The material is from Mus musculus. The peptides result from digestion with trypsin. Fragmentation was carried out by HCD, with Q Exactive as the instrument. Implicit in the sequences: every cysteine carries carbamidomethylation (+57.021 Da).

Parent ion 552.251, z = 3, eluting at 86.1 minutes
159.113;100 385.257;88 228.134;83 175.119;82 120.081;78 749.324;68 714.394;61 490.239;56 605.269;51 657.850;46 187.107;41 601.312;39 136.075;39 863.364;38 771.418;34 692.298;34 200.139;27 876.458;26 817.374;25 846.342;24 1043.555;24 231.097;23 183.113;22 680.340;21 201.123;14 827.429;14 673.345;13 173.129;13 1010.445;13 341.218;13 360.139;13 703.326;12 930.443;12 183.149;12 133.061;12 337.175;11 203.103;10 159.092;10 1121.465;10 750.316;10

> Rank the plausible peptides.
* SVVTEEFNGSDWER (99%)

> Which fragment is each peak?
m/z 120.081: imm F
m/z 159.092: imm W
m/z 159.113: a2
m/z 173.129: int(VT-CO)
m/z 175.119: y1
m/z 183.113: int(VT-H2O)
m/z 187.107: b2
m/z 201.123: int(VT)
m/z 203.103: int(TE-CO)
m/z 231.097: int(TE)
m/z 360.139: int(TEE)
m/z 490.239: y3
m/z 605.269: y4
m/z 692.298: y5
m/z 749.324: y6
m/z 846.342: y7-NH3
m/z 863.364: y7
m/z 1010.445: y8
m/z 1121.465: y9-H2O

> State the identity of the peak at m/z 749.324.
Ion y6 is the peak at m/z 749.324: the last 6 residues (GSDWER), charge 1+.